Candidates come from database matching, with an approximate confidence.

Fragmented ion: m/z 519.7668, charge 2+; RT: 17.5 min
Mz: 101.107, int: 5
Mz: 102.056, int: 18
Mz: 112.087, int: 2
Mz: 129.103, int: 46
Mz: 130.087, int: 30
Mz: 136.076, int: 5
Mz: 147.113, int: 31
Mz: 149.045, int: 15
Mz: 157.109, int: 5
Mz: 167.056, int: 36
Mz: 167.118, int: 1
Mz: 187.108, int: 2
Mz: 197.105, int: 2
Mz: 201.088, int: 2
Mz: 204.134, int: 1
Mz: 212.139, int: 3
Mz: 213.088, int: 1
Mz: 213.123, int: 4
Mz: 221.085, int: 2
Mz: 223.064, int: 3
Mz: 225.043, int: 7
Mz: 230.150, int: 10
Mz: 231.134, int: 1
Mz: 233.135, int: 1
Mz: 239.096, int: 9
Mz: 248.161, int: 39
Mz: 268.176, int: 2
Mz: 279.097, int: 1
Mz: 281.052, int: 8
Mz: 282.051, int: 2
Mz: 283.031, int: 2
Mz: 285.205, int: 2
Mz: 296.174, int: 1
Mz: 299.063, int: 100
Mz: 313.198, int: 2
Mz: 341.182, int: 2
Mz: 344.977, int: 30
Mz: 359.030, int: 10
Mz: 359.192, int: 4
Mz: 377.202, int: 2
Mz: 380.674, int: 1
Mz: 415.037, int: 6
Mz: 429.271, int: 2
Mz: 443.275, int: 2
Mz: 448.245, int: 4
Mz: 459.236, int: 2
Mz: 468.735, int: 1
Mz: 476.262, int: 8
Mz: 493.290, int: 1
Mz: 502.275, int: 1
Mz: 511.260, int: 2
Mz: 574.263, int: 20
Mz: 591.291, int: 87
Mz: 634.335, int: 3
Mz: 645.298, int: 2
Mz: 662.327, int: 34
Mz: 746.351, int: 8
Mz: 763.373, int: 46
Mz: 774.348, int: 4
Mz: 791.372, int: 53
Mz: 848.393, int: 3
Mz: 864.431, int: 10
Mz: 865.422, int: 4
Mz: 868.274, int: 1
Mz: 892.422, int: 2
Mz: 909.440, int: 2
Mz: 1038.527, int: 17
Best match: RGVYDAETK
Chance of being right: 99%
Modifications: none
Formula: C44H71N13O16
Calculated mass: 1037.5142 Da
Error: +4.7 ppm
Intensity explained: 63%
Backbone bonds with an ion: 6 of 8
Protein: Formate acetyltransferase (pflB, A0AAE6IX37)
Peaks accounted for:
- 147.11: y1
- 248.16: y2
- 377.20: y3
- 448.25: y4
- 313.20: b3
- 476.26: b4
- 591.29: b5
- 662.33: b6
- 791.37: b7
- 892.42: b8
- 129.10: y1-18
- 130.09: y1-17
- 230.15: y2-18
- 231.13: y2-17
- 359.19: y3-18
- 197.11: b2-17
- 296.17: b3-17
- 459.24: b4-17
- 574.26: b5-17
- 645.30: b6-17
- 774.35: b7-17
- 285.21: a3
- 634.34: a6
- 763.37: a7
- 511.26: precursor-17^2
- 1038.53: precursor
- 201.09: int AE
- 279.10: int YD
- 101.11: imm. K
- 102.06: imm. E
- 112.09: imm. R-17
- 136.08: imm. Y

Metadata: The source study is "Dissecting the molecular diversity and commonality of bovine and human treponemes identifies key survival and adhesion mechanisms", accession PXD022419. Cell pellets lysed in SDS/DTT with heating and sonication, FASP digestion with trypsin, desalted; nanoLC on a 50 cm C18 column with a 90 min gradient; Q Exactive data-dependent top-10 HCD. The sample: material: cell pellet. Protease used: trypsin. What were the spectra measured on? Q Exactive.